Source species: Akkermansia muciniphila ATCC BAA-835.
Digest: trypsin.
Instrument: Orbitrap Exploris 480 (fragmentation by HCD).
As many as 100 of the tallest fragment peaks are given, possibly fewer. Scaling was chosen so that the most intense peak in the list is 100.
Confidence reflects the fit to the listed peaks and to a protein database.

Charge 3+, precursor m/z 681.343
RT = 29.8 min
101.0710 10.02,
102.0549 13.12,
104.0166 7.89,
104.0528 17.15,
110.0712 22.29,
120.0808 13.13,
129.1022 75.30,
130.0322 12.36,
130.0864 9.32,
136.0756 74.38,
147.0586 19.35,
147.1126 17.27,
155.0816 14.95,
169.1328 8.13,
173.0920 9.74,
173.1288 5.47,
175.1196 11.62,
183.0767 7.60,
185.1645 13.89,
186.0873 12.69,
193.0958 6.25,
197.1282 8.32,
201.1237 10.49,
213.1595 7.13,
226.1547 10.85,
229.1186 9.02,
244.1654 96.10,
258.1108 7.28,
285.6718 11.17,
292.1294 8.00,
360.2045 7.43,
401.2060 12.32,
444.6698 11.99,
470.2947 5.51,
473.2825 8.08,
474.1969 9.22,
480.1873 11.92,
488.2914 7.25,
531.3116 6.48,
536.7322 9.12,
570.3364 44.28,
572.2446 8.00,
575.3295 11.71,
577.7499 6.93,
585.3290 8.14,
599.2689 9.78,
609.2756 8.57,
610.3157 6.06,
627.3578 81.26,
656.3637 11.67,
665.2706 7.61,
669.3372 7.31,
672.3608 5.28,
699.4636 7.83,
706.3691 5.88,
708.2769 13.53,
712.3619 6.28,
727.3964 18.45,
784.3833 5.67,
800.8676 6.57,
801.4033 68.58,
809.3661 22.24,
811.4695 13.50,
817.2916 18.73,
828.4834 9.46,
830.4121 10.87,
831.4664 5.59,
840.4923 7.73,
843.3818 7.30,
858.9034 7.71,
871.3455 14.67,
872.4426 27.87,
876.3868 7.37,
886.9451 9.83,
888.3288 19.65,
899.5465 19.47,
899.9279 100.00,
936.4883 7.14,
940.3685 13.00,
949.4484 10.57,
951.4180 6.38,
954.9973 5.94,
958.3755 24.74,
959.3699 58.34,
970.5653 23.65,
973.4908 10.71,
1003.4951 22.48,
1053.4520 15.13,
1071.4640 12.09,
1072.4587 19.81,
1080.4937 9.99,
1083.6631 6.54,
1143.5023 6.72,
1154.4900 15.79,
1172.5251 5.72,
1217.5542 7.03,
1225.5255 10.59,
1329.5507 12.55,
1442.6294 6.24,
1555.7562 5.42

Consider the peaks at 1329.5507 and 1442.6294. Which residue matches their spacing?
Delta = 113.0787; match: leucine or isoleucine (L/I) (residue mass 113.0841).

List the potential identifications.
GRDDEEDAALAADLLKDPK
Confidence in the match: 0.99

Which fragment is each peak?
imm(E) = 102.0549, y_1-H2O = 129.1022, y_1-NH3 = 130.0864, y_1 = 147.1126, y_2-H2O = 226.1547, y_2 = 244.1654, b_8²⁺ = 444.6698, int DLLK = 470.2947, b_9²⁺ = 480.1873, b_10²⁺ = 536.7322, b_11²⁺ = 572.2446, b_13²⁺ = 665.2706, y_7-NH3 = 811.4695, b_7 = 817.2916, y_7 = 828.4834, b_8 = 888.3288, b_17²⁺ = 899.9279, b_9 = 959.3699, y_9 = 970.5653, b_10 = 1072.4587, b_11 = 1143.5023, b_13 = 1329.5507, b_14 = 1442.6294

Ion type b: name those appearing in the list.
b7, b8, b9, b10, b11, b13, b14 and b17.